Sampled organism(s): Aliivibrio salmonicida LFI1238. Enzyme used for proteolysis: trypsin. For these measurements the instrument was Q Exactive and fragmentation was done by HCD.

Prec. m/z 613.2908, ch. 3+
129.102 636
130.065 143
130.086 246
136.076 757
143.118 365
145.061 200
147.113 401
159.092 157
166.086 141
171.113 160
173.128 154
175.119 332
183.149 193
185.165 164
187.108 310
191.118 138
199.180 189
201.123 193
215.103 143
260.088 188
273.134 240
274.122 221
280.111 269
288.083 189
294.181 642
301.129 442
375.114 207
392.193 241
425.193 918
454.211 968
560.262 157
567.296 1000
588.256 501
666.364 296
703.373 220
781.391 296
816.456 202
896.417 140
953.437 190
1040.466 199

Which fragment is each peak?
129.102: y1-H2O
130.086: y1-NH3
136.076: immonium Y
145.061: int SG
147.113: y1
159.092: immonium W
173.128: int LS-CO
187.108: int DV-CO
201.123: int LS
215.103: int DV
260.088: int SGD
273.134: int HY-CO
274.122: int IC[+57.0215]
288.083: int GDD
294.181: y2
301.129: int HY
375.114: int SGDD
425.193: b3
454.211: y3
560.262: a4
567.296: y4
588.256: b4
666.364: y5
781.391: y6
896.417: y7
953.437: y8
1040.466: y9

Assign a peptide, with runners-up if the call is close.
TWHYPLSGDDVIC[+57.0215]FK
Estimated confidence: secure

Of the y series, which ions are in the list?
y1, y2, y3, y4, y5, y6, y7, y8 and y9.

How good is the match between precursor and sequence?
Referenced to the computed m/z of 613.2908, the error is 0.0 ppm.